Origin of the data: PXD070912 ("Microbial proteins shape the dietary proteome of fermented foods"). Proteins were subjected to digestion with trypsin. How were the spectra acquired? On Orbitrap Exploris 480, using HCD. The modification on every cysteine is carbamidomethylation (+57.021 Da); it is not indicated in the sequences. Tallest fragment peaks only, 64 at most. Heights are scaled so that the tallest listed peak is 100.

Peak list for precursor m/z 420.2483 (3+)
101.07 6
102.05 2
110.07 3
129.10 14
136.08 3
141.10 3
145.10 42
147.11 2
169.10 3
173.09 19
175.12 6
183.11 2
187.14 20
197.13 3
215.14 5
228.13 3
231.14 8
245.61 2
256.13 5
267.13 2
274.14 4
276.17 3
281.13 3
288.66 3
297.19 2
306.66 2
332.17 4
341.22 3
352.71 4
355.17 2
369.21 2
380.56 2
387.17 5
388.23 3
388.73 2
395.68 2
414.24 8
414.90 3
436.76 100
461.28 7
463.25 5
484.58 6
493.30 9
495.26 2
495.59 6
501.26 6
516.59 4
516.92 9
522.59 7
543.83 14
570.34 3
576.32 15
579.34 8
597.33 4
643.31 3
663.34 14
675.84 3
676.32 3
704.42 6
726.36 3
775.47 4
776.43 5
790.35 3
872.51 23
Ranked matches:
1. TATIPAKLCKR: 0.99
PTMs: only the fixed ones; Elemental formula: C54H99N17O15S; Calculated monoisotopic mass: 1257.7227 Da; Precursor error: +0.3 ppm; Intensity explained: 62%; Bond coverage: 8 of 10; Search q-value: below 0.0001; Observed mass: 1257.723 Da; Residues the ladder does not order: K7-L8, C9-K10
Ion assignments: 141.10 internal PA-CO; 145.10 a2; 169.10 internal PA; 173.09 b2; 175.12 y1; 187.14 internal TI-CO; 197.13 internal TI-H2O; 215.14 internal TI; 256.13 b3-H2O; 274.14 b3; 297.19 internal PAK; 352.71 y5++; 369.21 b4-H2O; 388.23 y6++; 414.24 precursor-H2O+++; 436.76 y7++; 463.25 y3; 493.30 y8++; 543.83 y9++; 570.34 y10-H2O++; 579.34 y10++; 704.42 y5; 775.47 y6; 872.51 y7